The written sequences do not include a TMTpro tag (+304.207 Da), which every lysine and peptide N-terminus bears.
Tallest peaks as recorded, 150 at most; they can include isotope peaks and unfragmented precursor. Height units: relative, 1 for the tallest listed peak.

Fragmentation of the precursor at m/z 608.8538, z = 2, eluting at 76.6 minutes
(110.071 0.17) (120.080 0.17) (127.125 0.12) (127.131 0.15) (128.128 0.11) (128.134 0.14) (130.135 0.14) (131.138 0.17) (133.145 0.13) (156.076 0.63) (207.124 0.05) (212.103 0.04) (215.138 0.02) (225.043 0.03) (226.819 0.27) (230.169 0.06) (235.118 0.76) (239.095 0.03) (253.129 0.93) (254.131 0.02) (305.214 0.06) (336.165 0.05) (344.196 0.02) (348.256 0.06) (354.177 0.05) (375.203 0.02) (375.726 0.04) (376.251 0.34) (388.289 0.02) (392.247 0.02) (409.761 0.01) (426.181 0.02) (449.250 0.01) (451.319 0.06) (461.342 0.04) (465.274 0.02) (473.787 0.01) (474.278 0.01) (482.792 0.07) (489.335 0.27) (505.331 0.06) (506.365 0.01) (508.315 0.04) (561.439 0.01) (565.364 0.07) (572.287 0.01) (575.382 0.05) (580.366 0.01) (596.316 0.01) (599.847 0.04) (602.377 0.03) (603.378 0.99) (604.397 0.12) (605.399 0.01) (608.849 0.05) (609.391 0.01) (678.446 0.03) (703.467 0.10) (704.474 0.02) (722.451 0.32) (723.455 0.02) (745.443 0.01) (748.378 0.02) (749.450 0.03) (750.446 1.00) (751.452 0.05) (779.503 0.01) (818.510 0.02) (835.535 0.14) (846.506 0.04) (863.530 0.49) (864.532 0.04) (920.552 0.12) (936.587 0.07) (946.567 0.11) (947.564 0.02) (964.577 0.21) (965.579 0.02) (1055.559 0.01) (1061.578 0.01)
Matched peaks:
156.08,y1 +H
253.13,y2 +P
354.18,y3 +T
376.25,b1 +A
489.34,b2 +L
603.38,b3 +N
750.45,b4 +F
863.53,b5 +L
964.58,b6 +T
235.12,y2-H2O
336.17,y3-H2O
449.25,y4-H2O
596.32,y5-H2O
846.51,b5-NH3
946.57,b6-H2O
348.26,a1
461.34,a2
575.38,a3
722.45,a4
835.54,a5
936.59,a6
599.85,precursor-H2O^2+
608.85,precursor^2+
215.14,internal LT
375.20,internal LNF
110.07,Imm-H
120.08,Imm-F
305.21,intact tag
127.13,tag reporter
127.13,tag reporter
128.13,tag reporter
128.13,tag reporter
130.14,tag reporter
131.14,tag reporter
133.15,tag reporter
254.13,y2 iso1
723.46,a4 iso1
751.45,b4 iso1
864.53,b5 iso1
947.56,b6-H2O iso1
965.58,b6 iso1
Best hit: ALNFLTPH 0.99
Modified residues: only the fixed ones
Formula: C51[13C]7H90N12[15N]2O14
Mass error: -0.5 ppm
Bond coverage: 7 of 7
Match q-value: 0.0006
Neutral mass: 1215.693 Da
Peptide ends: one end was not made by the enzyme

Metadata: Cleavage enzyme: trypsin. Instrument = Orbitrap Fusion Lumos.